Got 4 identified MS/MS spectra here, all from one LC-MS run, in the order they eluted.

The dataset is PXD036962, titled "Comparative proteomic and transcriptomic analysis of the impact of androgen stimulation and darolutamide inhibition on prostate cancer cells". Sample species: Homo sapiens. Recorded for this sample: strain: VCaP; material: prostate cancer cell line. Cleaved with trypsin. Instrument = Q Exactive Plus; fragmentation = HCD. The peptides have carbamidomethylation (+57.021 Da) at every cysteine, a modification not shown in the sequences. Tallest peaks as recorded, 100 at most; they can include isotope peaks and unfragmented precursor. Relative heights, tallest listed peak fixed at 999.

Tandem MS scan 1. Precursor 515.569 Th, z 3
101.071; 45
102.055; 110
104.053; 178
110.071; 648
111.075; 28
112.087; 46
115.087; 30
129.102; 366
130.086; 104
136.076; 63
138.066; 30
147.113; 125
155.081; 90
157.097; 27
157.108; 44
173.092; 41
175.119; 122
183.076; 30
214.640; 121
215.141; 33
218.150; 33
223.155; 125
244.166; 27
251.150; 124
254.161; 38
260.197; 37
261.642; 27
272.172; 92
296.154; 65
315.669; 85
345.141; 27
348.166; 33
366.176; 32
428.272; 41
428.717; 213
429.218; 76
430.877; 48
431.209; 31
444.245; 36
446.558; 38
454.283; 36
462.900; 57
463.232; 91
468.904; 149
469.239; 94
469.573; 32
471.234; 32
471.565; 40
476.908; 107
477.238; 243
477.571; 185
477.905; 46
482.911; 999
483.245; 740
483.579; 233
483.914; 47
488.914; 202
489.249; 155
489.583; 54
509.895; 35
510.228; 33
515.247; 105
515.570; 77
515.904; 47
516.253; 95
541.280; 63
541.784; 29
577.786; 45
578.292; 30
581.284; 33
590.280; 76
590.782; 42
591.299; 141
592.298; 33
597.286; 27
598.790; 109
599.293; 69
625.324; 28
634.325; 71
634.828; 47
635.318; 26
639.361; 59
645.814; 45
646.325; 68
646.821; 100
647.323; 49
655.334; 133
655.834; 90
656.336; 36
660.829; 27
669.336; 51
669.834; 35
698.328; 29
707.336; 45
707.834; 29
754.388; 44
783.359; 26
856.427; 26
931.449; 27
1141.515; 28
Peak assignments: imm. Q 101.071; imm. E 102.055; imm. M 104.053; imm. H 110.071; imm. H isotope 111.075; y_1-H2O 129.102; y_1-NH3 130.086; y_1 147.113; y_2 260.197; y_4 454.283; p-NH3(3+) 509.895; p-NH3(3+) isotope 510.228; p(3+) 515.570; p(3+) isotope 515.904; y_11(2+) 635.318; y_6 639.361; y_13-H2O(2+) 698.328; y_13(2+) 707.336; y_13(2+) isotope 707.834; y_7 754.388; y_10 1141.515
Proposed sequence: MGSKEEEN[+0.9840]GQGHLK
Assignment confidence: 0.95
Chemical formula: C62H101N19O25S | Share of listed intensity explained: 23% | Backbone bonds with an ion: 8 of 13 | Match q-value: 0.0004 | Precursor neutral mass: 1543.685 Da

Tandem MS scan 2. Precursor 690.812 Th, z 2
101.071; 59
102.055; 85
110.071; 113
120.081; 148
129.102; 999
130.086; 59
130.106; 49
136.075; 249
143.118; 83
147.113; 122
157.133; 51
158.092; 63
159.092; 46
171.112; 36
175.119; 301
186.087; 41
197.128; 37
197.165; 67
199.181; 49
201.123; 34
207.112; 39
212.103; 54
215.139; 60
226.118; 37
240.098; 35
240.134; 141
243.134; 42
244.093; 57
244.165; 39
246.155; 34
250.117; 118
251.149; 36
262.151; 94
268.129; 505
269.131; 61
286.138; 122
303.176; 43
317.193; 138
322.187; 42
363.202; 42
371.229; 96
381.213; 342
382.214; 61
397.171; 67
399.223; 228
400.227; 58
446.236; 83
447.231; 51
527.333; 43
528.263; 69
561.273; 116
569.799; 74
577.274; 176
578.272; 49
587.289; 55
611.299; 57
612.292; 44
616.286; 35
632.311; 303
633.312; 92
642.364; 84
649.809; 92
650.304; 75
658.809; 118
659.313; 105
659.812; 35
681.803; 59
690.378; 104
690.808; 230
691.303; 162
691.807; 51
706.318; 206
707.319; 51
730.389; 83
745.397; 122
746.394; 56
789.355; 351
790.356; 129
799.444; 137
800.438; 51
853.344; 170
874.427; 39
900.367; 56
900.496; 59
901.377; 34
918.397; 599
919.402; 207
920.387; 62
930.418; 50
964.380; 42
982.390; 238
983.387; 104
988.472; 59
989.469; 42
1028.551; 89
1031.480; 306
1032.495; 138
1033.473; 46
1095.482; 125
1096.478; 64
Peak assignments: imm. E 102.055; y_1-NH3 158.092; y_1 175.119; y_2 246.155; b_2-H2O 268.129; b_2-H2O isotope 269.131; b_2 286.138; y_3 317.193; a_3 371.229; b_3-H2O 381.213; b_3-H2O isotope 382.214; b_3 399.223; b_3 isotope 400.227; y_4 446.236; b_4 528.263; y_5 577.274; y_5 isotope 578.272; b_5-CH4SO 611.299; y_10(2+) 612.292; p-CH4SO(2+) 658.809; p-CH4SO(2+) isotope 659.313; p-CH4SO(2+) 2nd isotope 659.812; p-H2O(2+) 681.803; p(2+) 690.808; y_6 706.318; y_6 isotope 707.319; y_7-CH4SO 789.355; y_7-CH4SO isotope 790.356; y_7 853.344; y_8-CH4SO 918.397; y_8-CH4SO isotope 919.402; y_8-H2O 964.380; y_8 982.390; y_8 isotope 983.387; y_9-CH4SO 1031.480; y_9 1095.482; y_9 isotope 1096.478
Proposed sequence: [+27.9949]-EKLEM[+15.9949]EMEAAR
Assignment confidence: 0.85
Chemical formula: C55H93N15O22S2 | Share of listed intensity explained: 50% | Backbone bonds with an ion: 10 of 10 | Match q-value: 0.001 | Precursor neutral mass: 1379.609 Da

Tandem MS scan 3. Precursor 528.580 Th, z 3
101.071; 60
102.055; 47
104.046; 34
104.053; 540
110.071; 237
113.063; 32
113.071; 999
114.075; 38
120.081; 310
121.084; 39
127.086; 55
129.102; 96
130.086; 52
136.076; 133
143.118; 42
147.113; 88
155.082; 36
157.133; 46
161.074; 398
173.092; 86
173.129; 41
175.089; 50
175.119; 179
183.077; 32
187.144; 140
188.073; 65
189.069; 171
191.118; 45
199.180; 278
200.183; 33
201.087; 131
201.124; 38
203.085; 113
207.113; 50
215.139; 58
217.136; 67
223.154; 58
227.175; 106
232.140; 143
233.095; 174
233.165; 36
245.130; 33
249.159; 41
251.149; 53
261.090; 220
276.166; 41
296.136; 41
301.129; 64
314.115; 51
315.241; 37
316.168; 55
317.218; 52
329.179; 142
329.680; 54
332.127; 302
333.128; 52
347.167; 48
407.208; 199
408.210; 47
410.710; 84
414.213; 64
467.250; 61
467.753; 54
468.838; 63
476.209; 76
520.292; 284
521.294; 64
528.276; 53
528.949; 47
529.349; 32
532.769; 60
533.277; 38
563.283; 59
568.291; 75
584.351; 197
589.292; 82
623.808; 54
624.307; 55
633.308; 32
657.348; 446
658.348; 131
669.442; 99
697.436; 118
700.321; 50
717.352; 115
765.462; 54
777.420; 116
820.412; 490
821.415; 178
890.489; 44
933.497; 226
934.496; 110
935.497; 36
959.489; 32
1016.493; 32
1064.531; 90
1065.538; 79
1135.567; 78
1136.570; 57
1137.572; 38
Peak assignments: imm. E 102.055; imm. M 104.053; imm. H 110.071; imm. Y 136.076; a_2 161.074; y_1 175.119; b_2 189.069; y_2 276.166; MEA-H2O internal 314.115; AML internal 316.168; y_5(2+) 329.179; y_5(2+) isotope 329.680; MEA internal 332.127; MEA internal isotope 333.128; y_3 407.208; y_3 isotope 408.210; y_6(2+) 410.710; LYH internal 414.213; y_7(2+) 467.250; y_7(2+) isotope 467.753; y_4 520.292; y_4 isotope 521.294; y_8(2+) 532.769; y_9(2+) 568.291; y_10-H2O(2+) 623.808; y_10-NH3(2+) 624.307; y_5 657.348; y_5 isotope 658.348; y_6 820.412; y_6 isotope 821.415; y_7 933.497; y_7 isotope 934.496; y_7 2nd isotope 935.497; y_8 1064.531; y_8 isotope 1065.538; y_9 1135.567; y_9 isotope 1136.570; y_9 2nd isotope 1137.572
Proposed sequence: GMMEAMLYHIMTR
Assignment confidence: 0.99
Chemical formula: C67H110N18O18S4 | Share of listed intensity explained: 49% | Backbone bonds with an ion: 10 of 12 | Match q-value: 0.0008 | Precursor neutral mass: 1582.718 Da

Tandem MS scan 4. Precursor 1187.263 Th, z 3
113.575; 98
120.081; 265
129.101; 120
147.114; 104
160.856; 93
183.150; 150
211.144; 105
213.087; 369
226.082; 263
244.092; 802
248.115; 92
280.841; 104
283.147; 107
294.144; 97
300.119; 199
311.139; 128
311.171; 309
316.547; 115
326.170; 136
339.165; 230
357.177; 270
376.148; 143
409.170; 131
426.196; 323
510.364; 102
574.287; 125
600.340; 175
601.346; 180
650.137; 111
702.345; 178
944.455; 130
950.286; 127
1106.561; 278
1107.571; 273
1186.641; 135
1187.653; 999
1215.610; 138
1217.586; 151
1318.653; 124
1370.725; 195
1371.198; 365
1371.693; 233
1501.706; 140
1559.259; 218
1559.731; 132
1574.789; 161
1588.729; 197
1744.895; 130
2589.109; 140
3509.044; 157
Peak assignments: imm. F 120.081; y_1-H2O 129.101; y_1 147.114; b_2-H2O 226.082; b_2 244.092; SPD internal 300.119; b_3-H2O 339.165; b_3 357.177; PDY internal 376.148; b_4-H2O 426.196; y_5 574.287; y_6 702.345; y_8 944.455; y_10 1217.586; y_24(2+) 1370.725; y_12 1501.706; y_13 1588.729
Proposed sequence: ENISPDYPLTLLEGLTTISHFCLLEQANQNK as its M+1 isotope
Assignment confidence: 0.90
Chemical formula: C157H248N40O52S | Share of listed intensity explained: 38% | Backbone bonds with an ion: 10 of 30 | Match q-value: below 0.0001 | Precursor neutral mass: 3558.767 Da (M+1 peak)